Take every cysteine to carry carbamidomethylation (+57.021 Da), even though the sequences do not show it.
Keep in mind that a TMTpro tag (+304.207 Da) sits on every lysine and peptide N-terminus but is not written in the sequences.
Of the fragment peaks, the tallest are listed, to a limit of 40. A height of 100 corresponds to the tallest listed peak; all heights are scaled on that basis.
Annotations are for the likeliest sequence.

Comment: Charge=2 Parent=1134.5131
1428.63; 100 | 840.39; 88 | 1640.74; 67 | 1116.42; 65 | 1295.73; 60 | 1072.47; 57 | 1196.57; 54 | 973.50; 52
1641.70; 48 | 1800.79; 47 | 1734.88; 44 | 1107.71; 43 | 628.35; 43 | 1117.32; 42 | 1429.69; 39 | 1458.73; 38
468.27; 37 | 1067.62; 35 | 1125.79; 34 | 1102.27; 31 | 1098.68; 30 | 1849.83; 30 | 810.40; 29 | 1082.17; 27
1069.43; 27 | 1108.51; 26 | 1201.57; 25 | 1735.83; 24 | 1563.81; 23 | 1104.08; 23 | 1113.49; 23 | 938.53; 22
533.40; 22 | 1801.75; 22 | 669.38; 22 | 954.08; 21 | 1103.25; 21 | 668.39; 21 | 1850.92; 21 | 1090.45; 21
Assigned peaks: 468.27 is b1 | 628.35 is b2 | 810.40 is y6 | 840.39 is b4 | 973.50 is y7 | 1067.62 is b6 | 1072.47 is y8 | 1125.79 is parent-H2O++ | 1196.57 is b7 | 1201.57 is y9 | 1295.73 is b8 | 1428.63 is y11 | 1429.69 is y11 iso1 | 1458.73 is b9 | 1640.74 is y13 | 1641.70 is y13 iso1 | 1734.88 is b11 | 1735.83 is b11 iso1 | 1800.79 is y14 | 1801.75 is y14 iso1 | 1849.83 is b12 | 1850.92 is b12 iso1
Shortlist:
  YCPDNLEVYFEDEDR (99%)
Modifications: only the fixed ones
Molecular formula: C93[13C]7H143N21[15N]2O35S
Error: +4.6 ppm
Matched intensity: 66%
Backbone bonds with an ion: 9 of 14
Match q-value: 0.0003
From protein: Tetratricopeptide repeat protein 4 (TTC4, O95801)
Protein's organism: Homo sapiens
Precursor neutral mass: 2267.012 Da
Residues whose order the peaks leave open: P3-D4, N5-L6, F10-E11, E13-R15

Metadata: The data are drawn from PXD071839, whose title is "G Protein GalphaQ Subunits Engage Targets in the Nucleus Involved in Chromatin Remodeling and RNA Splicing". The sample originates from Homo sapiens. Experimental condition: strain: HEK293A; material: cells; extract: streptavidin pulldown of biotinylated proteins; multiplexed conditions: Galphaq(Q209L)-TurboID, Galphaq(wild type)-TurboID, TurboID-CaaX control. The peptides result from digestion with trypsin. Instrument used: Orbitrap Fusion. Fragmentation used: CID. Expect fragment mass errors of up to 0.5 m/z.